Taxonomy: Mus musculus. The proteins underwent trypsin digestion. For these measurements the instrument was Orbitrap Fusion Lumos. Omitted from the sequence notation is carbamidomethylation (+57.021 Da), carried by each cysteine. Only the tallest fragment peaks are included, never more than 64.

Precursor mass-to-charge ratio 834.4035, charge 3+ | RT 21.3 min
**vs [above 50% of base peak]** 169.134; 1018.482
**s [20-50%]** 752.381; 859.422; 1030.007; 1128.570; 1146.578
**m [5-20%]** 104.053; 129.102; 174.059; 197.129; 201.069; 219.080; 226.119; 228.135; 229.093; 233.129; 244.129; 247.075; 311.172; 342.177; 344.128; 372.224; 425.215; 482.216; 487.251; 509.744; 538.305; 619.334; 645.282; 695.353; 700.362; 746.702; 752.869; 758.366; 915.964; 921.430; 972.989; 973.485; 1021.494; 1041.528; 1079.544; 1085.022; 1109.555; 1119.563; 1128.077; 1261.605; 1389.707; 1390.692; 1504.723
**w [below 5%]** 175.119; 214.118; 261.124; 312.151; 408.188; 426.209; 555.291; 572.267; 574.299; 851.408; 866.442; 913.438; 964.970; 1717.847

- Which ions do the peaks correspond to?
  175.119 [y1 +R]; 482.216 [y3 +CF]; 645.282 [y4 +Y]; 758.366 [y5 +L]; 921.430 [y6 +Y]; 1018.482 [y7 +P]; 509.744 [y7²⁺]; 1146.578 [y8 +K]; 1261.605 [y9 +D]; 1389.707 [y10 +K]; 695.353 [y10²⁺]; 1504.723 [y11 +D]; 752.869 [y11²⁺]; 1717.847 [y13 +NV]; 859.422 [y13²⁺]; 915.964 [y14²⁺ +I]; 972.989 [y15²⁺ +N]; 1030.007 [y16²⁺ +N]; 1079.544 [y17²⁺ +V]; 1128.077 [y18²⁺ +P]; 752.381 [y18³⁺]; 247.075 [b2 +MD]; 344.128 [b3 +P]; 1021.494 [y16-NH3²⁺]; 1119.563 [y18-NH3²⁺]; 219.080 [a2]; 169.134 [int(PV-CO)]; 197.129 [int(PV)]; 214.118 [int(VN)]; 228.135 [int(NI)]; 229.093 [int(NN)]; 233.129 [int(PY-CO)]; 244.129 [int(DK)]; 261.124 [int(PY)]; 311.172 [int(PVN)]; 342.177 [int(NNI)]; 372.224 [int(KDK)]; 425.215 [int(PVNN)]; 487.251 [int(DKDK)]; 104.053 [imm(M)]; 973.485 [y15²⁺ 13C]; 1128.570 [y18²⁺ 13C]

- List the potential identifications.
  MDPVNNINVDKDKPYLYCFR, 99%